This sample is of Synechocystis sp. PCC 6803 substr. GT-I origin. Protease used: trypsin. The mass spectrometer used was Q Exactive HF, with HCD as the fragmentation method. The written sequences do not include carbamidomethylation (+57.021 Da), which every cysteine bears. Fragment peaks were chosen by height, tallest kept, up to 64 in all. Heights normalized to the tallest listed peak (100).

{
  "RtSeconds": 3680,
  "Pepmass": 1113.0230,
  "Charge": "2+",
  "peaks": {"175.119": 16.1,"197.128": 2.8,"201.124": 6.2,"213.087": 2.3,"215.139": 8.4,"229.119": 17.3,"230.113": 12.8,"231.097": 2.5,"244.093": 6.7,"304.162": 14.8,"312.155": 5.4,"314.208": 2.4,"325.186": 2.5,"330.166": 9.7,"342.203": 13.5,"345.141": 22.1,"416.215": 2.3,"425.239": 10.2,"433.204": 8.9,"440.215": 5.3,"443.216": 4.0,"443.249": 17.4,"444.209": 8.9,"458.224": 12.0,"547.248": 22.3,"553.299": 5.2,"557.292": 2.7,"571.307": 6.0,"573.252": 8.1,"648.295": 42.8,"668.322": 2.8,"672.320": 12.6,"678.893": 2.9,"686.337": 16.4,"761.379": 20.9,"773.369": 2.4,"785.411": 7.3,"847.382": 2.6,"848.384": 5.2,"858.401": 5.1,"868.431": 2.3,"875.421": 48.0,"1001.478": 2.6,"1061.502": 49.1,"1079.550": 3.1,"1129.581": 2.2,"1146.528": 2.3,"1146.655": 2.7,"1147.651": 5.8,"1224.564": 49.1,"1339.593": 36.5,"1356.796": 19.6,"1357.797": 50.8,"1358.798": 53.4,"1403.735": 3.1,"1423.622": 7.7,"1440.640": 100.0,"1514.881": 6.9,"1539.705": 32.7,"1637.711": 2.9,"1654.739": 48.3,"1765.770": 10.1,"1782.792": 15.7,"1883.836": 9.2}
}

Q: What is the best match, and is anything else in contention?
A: LDITQDVTDYWNLTNEER
Posterior probability: 99%

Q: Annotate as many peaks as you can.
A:
mz,ion
175.119,y_1
304.162,y_2
433.204,y_3
547.248,y_4
648.295,y_5
761.379,y_6
875.421,y_7
1061.502,y_8
1224.564,y_9
1339.593,y_10
1440.640,y_11
1539.705,y_12
1654.739,y_13
1782.792,y_14
1883.836,y_15
229.119,b_2
342.203,b_3
443.249,b_4
571.307,b_5
686.337,b_6
785.411,b_7
1001.478,b_9
858.401,y_7-NH3
1423.622,y_11-NH3
1637.711,y_13-NH3
1765.770,y_14-NH3
425.239,b_4-H2O
553.299,b_5-H2O
668.322,b_6-H2O
1146.528,b_10-H2O
201.124,a_2
314.208,a_3
197.128,IT-H2O internal
215.139,IT internal
230.113,TQ internal
244.093,QD internal
312.155,DIT-H2O internal
330.166,DIT internal
345.141,TQD internal
444.209,TQDV internal
458.224,DITQ internal